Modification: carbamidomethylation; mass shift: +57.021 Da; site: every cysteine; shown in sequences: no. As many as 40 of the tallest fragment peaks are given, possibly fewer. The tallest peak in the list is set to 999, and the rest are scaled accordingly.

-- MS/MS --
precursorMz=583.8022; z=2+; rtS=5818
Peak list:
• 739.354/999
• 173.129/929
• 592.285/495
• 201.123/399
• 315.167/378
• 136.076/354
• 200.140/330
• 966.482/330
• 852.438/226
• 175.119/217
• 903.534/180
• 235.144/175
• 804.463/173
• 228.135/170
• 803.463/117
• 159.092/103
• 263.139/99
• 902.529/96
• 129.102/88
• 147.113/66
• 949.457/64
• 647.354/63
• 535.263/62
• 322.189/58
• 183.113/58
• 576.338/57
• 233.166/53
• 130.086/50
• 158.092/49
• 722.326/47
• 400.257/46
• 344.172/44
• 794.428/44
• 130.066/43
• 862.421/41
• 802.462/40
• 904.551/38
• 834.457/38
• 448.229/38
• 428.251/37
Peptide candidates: {"SLNIFGSSWR": "secure"}
Calculated mass: 1165.5880 Da; Error: +1.6 ppm; Explained intensity: 73%; Order taken from the database: S1-L2, S8-W9
Labelled peaks:
  158.09 y1-NH3
  159.09 imm W
  173.13 a2
  175.12 y1
  183.11 b2-H2O
  200.14 int(LN-CO)
  201.12 b2
  228.14 int(LN)
  315.17 b3
  344.17 y2-NH3
  400.26 a4
  428.25 b4
  448.23 y3
  535.26 y4
  592.29 y5
  722.33 y6-NH3
  739.35 y6
  852.44 y7
  949.46 y8-NH3
  966.48 y8

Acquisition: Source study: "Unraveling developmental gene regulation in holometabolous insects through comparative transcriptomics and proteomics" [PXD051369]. The biological source of the sample is Bombyx mori. Cleavage enzyme: trypsin. Measured on Orbitrap Exploris 480 (HCD).